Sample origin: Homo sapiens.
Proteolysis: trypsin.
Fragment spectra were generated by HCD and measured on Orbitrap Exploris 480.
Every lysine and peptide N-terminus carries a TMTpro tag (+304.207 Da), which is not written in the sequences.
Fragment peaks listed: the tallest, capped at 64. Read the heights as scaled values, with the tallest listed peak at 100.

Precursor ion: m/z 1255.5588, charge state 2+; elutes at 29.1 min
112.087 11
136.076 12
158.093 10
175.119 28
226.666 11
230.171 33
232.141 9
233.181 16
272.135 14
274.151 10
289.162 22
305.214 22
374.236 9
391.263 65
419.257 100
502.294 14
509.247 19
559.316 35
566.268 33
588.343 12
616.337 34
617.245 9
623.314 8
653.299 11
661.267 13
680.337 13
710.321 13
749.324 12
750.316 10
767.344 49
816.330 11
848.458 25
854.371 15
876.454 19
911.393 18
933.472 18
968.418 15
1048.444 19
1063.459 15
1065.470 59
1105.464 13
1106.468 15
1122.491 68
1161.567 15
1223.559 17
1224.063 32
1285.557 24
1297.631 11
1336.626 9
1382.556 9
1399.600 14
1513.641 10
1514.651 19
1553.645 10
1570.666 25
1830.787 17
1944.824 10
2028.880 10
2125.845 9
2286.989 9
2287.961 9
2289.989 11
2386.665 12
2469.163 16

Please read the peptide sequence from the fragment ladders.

The precursor has m/z 1255.5588 and charge 2+, which gives a neutral mass of 2509.103 Da.

With water plus a proton (19.018) as the starting point, the y ladder from the C-terminus reads:
y1 175.119: +156.101 = R
y2 232.141: +57.022 = G
y3 289.162: +57.021 = G
y5 509.247: +220.085 = a gap, perhaps G + Y
y6 566.268: +57.021 = G
y7 653.299: +87.031 = S
y8 710.321: +57.022 = G
y9 767.344: +57.023 = G
y10 854.371: +87.027 = S
y11 911.393: +57.022 = G
y12 968.418: +57.025 = G
y13 1065.470: +97.052 = P
y14 1122.491: +57.021 = G
y15 1285.557: +163.066 = Y
y16 1399.600: +114.043 = N
y(n) 1513.641: +114.041 = perhaps N, or G + G
y(n) 1570.666: +57.025 = G
y(n) 1830.787: +260.121 = a gap, perhaps L/I + M(+15.99), or P + Y
MH+ - last y ion: 679.32 = residues left unassigned

b series (read from the N-terminus; start 1.007, a proton):
b1 419.257: +418.250 = N with the terminal +304.21
b3 623.314: +204.057 = a gap, perhaps C + T, or G + M(+15.99)
b4 680.337: +57.023 = G

That gives N[204.057]G[260.121]G[114.041]NYGPGGSGGSG[220.085]GGR; these steps do not settle the rest.

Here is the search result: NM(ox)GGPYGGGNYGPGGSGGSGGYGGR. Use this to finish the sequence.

204.057 Da is M(ox)G, whose residues add up to 204.057.
260.121 Da is PY, whose residues add up to 260.116.
114.041 Da is GG, whose residues add up to 114.043.
220.085 Da is GY, whose residues add up to 220.085.
Peptide mass: 2509.100 Da (calculated).

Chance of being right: 99%
Marked peaks:
* 112.09 = imm(R-NH3)
* 136.08 = imm(Y)
* 158.09 = y1-NH3
* 175.12 = y1
* 232.14 = y2
* 272.14 = y3-NH3
* 289.16 = y3
* 305.21 = whole tag
* 391.26 = a1
* 419.26 = b1
* 502.29 = b2-CH4SO
* 509.25 = y5
* 559.32 = b3-CH4SO
* 566.27 = y6
* 616.34 = b4-CH4SO
* 623.31 = b3
* 653.30 = y7
* 680.34 = b4
* 710.32 = y8
* 750.32 = y9-NH3
* 767.34 = y9
* 854.37 = y10
* 876.45 = b6-CH4SO
* 911.39 = y11
* 933.47 = b7-CH4SO
* 968.42 = y12
* 1048.44 = y13-NH3
* 1065.47 = y13
* 1105.46 = y14-NH3
* 1106.47 = y14-NH3 iso1
* 1122.49 = y14
* 1161.57 = b10-CH4SO
* 1223.56 = precursor-CH4SO++
* 1224.06 = precursor-CH4SO++ iso1
* 1285.56 = y15
* 1399.60 = y16
* 1513.64 = y18
* 1553.65 = y19-NH3
* 1570.67 = y19
* 1830.79 = y21